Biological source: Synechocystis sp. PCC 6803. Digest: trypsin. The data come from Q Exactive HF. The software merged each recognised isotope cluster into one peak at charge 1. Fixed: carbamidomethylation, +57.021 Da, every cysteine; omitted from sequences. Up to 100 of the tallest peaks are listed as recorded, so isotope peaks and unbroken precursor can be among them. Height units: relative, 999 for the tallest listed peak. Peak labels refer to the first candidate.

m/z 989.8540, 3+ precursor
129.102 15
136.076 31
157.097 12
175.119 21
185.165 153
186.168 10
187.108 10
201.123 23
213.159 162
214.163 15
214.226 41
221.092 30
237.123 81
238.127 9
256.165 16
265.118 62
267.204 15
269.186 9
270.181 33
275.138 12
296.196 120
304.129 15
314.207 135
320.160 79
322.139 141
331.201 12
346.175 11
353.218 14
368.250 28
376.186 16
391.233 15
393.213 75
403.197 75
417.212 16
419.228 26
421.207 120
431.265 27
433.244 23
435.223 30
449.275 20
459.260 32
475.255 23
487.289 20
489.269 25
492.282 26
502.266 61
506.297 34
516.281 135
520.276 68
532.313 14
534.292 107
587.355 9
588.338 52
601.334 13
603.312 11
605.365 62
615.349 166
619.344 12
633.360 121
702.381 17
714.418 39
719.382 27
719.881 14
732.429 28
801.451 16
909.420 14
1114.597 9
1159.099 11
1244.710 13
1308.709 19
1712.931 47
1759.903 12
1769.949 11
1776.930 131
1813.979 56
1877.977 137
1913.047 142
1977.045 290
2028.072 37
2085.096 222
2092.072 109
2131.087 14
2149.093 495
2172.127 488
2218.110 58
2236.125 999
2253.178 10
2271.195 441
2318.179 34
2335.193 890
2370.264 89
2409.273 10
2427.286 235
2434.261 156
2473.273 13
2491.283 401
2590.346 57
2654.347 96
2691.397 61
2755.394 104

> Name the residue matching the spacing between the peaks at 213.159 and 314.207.
Observed difference: 101.048. Matching residue: threonine (T). Residue mass: 101.048.

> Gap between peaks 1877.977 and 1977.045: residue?
Peak-to-peak difference 99.068; matches valine (V), residue mass 99.068.

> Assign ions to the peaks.
175.119 (y1); 1308.709 (y11); 719.382 (y12^2); 1776.930 (y15); 1877.977 (y16); 1977.045 (y17); 2092.072 (y18); 2149.093 (y19); 2236.125 (y20); 2335.193 (y21); 2434.261 (y22); 2491.283 (y23); 2654.347 (y24); 2755.394 (y25); 213.159 (b2); 314.207 (b3); 534.292 (b5); 633.360 (b6); 732.429 (b7); 909.420 (y7-17); 1244.710 (y11-64); 1712.931 (y15-64); 1759.903 (y15-17); 1813.979 (y16-64); 1913.047 (y17-64); 2028.072 (y18-64); 2085.096 (y19-64); 2131.087 (y19-18); 2172.127 (y20-64); 2218.110 (y20-18); 2271.195 (y21-64); 2318.179 (y21-17); 1159.099 (y21-18^2); 2370.264 (y22-64); 2427.286 (y23-64); 2473.273 (y23-18); 2590.346 (y24-64); 2691.397 (y25-64); 296.196 (b3-18); 459.260 (b4-18); 516.281 (b5-18); 615.349 (b6-18); 714.418 (b7-18); 801.451 (b8-18); 185.165 (a2); 506.297 (a5); 605.365 (a6); 129.102 (internal-GV-28); 157.097 (internal-GV); 187.108 (internal-VS); 201.123 (internal-VT); 221.092 (internal-YG); 237.123 (internal-TY-28); 256.165 (internal-GVV); 265.118 (internal-TY); 270.181 (internal-GLV); 304.129 (internal-TYG-18); 320.160 (internal-YGV); 322.139 (internal-TYG); 419.228 (internal-YGVV); 421.207 (internal-VTYG); 136.076 (immonium Y); 186.168 (a2 iso1); 214.163 (b2 iso1); 238.127 (internal-TY-28 iso1); 719.881 (y12^2 iso1)

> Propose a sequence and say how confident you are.
LVTYGVVSGDVTPIEEIGLVGVREM(ox)YR [confident, 99%]